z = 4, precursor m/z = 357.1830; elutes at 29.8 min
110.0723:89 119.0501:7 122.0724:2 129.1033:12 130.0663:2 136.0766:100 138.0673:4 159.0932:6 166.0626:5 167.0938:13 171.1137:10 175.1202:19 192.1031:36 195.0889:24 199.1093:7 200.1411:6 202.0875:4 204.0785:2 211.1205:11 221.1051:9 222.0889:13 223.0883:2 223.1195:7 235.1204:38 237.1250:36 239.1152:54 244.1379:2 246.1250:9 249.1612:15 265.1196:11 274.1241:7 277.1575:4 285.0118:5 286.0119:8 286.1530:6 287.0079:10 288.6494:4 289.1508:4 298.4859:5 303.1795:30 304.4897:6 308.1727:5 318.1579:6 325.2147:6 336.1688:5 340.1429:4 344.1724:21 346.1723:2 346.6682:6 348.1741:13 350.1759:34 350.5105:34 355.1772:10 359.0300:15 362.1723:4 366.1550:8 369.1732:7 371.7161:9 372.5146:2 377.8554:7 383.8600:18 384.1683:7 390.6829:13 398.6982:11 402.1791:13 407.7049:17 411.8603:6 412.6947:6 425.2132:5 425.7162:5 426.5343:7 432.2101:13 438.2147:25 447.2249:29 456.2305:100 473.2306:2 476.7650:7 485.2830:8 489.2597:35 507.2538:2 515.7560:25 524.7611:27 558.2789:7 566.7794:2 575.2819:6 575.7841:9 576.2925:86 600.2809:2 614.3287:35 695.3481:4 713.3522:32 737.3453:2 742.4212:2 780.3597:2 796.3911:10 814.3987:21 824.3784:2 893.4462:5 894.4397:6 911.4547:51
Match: LYTHPTHSWQR - 99%
Molecular formula: C65H92N20O17
Calculated mass: 1424.6949 Da
Mass error: +5.6 ppm
Share of listed intensity explained: 70%
Bond coverage: 9 of 10
Species: Homo sapiens
Measured neutral mass: 1424.703 Da
Interpreted peaks: {"imm. H": 110.0723, "imm. Y": 136.0766, "imm. W": 159.0932, "PT-CO internal": 171.1137, "y1": 175.1202, "PT internal": 199.1093, "TH-CO internal": 211.1205, "TH-H2O internal": 221.1051, "HP internal": 235.1204, "YT-CO internal": 237.1250, "TH internal": 239.1152, "a2": 249.1612, "YT internal": 265.1196, "b2": 277.1575, "y2-NH3": 286.1530, "y4++": 288.6494, "y2": 303.1795, "y7+++": 304.4897, "THP-H2O internal": 318.1579, "THP internal": 336.1688, "y5-H2O++": 348.1741, "y8+++": 350.1759, "y8+++ isotope": 350.5105, "y9+++": 383.8600, "YTH-H2O internal": 384.1683, "y6-H2O++": 398.6982, "YTH internal": 402.1791, "y6++": 407.7049, "b7++": 425.7162, "y10+++": 438.2147, "y7-H2O++": 447.2249, "y7++": 456.2305, "HPTH internal": 473.2306, "y3": 489.2597, "y8-H2O++": 515.7560, "y8++": 524.7611, "y4-H2O": 558.2789, "y9++": 575.2819, "y4": 576.2925, "PTHSWQ internal": 737.3453, "y6-H2O": 796.3911, "y6": 814.3987, "y7-H2O": 893.4462, "y7": 911.4547}

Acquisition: Organism of origin: Homo sapiens. Fragmentation: HCD.